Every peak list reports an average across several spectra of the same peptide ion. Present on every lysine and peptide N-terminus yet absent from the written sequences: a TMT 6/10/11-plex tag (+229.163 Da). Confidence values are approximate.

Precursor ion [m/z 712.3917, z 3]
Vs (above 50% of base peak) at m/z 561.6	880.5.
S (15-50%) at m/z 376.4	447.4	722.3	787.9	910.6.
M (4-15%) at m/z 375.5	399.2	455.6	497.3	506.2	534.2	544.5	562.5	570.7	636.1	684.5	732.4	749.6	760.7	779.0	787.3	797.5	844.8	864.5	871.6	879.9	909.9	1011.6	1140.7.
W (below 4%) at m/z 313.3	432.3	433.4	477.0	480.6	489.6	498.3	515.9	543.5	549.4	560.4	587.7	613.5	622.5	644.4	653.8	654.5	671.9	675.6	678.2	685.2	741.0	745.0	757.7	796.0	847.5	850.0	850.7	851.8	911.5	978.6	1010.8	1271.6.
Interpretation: VLNQLLTEMDGMNAK (confidence 0.99)
Formula: C86[13C]8H161N21[15N]2O28S2
Intensity explained: 69%
Backbone bonds with an ion: 11 of 14
Peak labels: 376.4 [y1], 447.4 [y2], 561.6 [y3], 749.6 [y5], 864.5 [y6], 613.5 [y9(2+)], 684.5 [b4], 797.5 [b5], 910.6 [b6], 1011.6 [b7], 1140.7 [b8], 570.7 [b8(2+)], 722.3 [b11(2+)], 787.9 [b12(2+)], 880.5 [b14(2+)], 543.5 [y3-H2O], 497.3 [b7-H2O(2+)], 871.6 [b14-H2O(2+)], 562.5 [y3 13C], 911.5 [b6 13C]

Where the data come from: The sample comes from Zea mays. Method used for fragmentation: CID. Fragment tolerance: 0.5 m/z.